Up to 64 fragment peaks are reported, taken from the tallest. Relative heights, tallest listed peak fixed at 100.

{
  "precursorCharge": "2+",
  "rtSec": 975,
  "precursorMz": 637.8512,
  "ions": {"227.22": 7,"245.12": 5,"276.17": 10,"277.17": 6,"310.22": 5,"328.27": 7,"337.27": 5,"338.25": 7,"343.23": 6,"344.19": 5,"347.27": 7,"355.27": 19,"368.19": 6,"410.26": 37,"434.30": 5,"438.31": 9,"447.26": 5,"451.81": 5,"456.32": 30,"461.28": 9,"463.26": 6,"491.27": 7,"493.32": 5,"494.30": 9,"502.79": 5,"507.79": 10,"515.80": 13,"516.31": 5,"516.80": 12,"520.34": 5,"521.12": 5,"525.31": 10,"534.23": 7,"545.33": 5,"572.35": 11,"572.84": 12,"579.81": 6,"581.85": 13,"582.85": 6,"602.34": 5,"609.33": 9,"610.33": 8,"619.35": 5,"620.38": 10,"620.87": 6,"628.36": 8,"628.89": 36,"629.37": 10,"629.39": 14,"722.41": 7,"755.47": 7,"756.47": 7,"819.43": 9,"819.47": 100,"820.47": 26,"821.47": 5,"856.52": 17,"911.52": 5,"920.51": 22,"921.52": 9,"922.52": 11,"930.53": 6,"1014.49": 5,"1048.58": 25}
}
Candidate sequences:
  LLQTPIDM[+15.9949]SLK (confidence 0.99)
Mods: oxidation on M8; Elemental formula: C56H99N13O18S; Matched intensity: 55%; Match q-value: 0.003; Species: Saccharomyces cerevisiae
Interpreted peaks:
347.27: y3
494.30: y4
609.33: y5
722.41: y6
819.47: y7
410.26: y7^2
920.51: y8
1048.58: y9
227.22: b2
355.27: b3
456.32: b4
515.80: y9-18^2
572.35: y10-18^2
337.27: b3-18
338.25: b3-17
438.31: b4-18
911.52: b8-17
628.89: prec-18^2
820.47: y7+i
921.52: y8+i

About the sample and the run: Source organism: Saccharomyces cerevisiae. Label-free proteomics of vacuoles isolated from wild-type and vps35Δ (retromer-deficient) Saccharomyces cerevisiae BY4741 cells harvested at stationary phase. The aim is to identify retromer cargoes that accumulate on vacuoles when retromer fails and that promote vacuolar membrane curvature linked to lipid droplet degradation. Sample conditions: strain: BY4741; material: isolated vacuoles; genotype: wild type; time: stationary phase. Proteolysis: trypsin. The fragment scans are low resolution (about ±0.5 m/z).